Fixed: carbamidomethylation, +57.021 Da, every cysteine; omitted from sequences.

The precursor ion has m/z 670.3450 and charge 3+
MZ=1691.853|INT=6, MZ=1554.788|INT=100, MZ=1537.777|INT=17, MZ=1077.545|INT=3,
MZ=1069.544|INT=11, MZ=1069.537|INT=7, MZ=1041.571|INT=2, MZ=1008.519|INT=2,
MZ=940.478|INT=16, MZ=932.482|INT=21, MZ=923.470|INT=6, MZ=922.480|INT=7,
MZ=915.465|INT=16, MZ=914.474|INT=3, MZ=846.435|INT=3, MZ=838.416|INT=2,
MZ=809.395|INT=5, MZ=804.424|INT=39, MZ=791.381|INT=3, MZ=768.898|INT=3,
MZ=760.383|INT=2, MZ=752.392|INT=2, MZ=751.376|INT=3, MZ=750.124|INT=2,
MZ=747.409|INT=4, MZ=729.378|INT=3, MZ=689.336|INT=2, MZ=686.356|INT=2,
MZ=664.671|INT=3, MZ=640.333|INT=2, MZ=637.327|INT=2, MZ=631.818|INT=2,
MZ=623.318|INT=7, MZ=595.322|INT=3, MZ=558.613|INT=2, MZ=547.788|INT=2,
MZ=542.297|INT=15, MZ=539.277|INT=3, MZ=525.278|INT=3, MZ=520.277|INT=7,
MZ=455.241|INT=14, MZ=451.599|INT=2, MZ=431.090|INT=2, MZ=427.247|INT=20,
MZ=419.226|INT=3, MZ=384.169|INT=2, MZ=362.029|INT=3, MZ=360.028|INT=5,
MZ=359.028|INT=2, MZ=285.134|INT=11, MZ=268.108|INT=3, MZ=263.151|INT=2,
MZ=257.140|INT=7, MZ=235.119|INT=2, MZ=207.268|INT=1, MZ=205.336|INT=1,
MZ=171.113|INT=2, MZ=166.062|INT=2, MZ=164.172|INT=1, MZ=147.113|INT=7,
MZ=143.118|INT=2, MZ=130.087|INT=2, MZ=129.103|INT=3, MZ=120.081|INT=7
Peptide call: VAFHPSSTLHQGGGLTGSQK
Assignment confidence: 99%
PTMs: none
Formula: C87H137N27O28
Precursor neutral mass: 2008.013 Da
Peak annotations:
y1: 147.113
y4: 419.226
y5: 520.277
y8: 747.409
y9: 804.424
y10: 932.482
y11: 1069.537
y15++: 729.378
y16: 1554.788
y17: 1691.853
y17++: 846.435
y19+++: 637.327
b2: 171.113
b4: 455.241
b9: 940.478
b10: 1077.545
b10++: 539.277
b12++: 631.818
y1-H2O: 129.103
y1-NH3: 130.087
y10-H2O: 914.474
y10-NH3: 915.465
y16-NH3: 1537.777
y16-H2O++: 768.898
b8-H2O: 809.395
b9-H2O: 922.480
a2: 143.118
a4: 427.247
precursor-NH3+++: 664.671
internal HP: 235.119
internal FH-CO: 257.140
internal FH: 285.134
internal PSSTLH: 623.318
F immonium: 120.081

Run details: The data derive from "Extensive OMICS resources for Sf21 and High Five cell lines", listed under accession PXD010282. Species in the dataset: Spodoptera frugiperda and Trichoplusia ni. Sample conditions: strain: High Five; material: cells; extract: tryptic peptides, high pH reversed-phase prefractionated; method: MaxQuant Andromeda peak list, HCD FTMS. The peptides result from digestion with trypsin. These are deconvoluted peaks, so an ion of higher charge, the precursor included, can appear at its 1+ m/z.